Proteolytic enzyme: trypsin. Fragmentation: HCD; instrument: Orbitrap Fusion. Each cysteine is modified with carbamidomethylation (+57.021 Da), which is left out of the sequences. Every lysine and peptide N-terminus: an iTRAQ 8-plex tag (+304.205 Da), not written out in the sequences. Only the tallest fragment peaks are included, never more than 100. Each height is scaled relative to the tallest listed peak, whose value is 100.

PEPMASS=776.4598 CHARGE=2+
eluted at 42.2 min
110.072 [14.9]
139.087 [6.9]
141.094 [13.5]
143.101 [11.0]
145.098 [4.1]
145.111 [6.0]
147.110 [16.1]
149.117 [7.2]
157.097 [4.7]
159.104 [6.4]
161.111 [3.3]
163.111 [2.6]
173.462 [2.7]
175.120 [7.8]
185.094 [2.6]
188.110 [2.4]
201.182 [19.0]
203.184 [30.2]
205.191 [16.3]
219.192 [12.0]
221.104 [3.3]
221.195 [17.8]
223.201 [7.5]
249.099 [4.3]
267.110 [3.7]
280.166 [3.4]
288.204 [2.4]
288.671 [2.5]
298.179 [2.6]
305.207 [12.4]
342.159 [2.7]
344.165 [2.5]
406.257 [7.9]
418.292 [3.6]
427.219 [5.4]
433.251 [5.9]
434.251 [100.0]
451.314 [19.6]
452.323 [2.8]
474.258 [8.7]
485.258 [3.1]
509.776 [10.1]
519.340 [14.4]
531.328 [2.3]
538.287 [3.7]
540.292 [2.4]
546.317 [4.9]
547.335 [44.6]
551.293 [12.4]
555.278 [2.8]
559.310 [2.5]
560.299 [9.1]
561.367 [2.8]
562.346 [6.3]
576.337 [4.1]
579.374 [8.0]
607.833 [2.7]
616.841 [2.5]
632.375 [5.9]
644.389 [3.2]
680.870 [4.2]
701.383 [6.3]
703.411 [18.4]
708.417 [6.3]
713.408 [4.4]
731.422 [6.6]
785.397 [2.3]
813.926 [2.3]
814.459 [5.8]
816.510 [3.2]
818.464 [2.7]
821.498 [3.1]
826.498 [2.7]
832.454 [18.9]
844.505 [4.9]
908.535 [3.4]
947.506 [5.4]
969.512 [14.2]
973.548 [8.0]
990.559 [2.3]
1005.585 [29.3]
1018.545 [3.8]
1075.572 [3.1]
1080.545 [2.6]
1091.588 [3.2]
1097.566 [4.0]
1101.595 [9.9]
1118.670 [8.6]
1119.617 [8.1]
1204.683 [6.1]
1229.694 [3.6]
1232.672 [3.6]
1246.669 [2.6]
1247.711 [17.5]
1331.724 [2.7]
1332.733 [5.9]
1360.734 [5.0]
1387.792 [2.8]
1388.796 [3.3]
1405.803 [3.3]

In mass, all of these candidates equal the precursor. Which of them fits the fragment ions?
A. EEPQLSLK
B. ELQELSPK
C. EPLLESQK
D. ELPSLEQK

Option D: ELPSLEQK. b and y ions matched: 4 for A, 6 for B, 8 for C and 14 for D.

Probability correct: 99%
Peaks accounted for:
  406.257 a1+
  427.219 internal PSLE
  434.251 b1+
  451.314 y1+
  519.340 a2+
  547.335 b2+
  555.278 internal PSLEQ
  561.367 y2-H2O+
  562.346 y2-NH3+
  579.374 y2+
  644.389 b3+
  708.417 y3+
  713.408 b4-H2O+
  731.422 b4+
  816.510 a5+
  821.498 y4+
  826.498 b5-H2O+
  844.505 b5+
  908.535 y5+
  973.548 b6+
  1005.585 y6+
  1101.595 b7+
  1118.670 y7+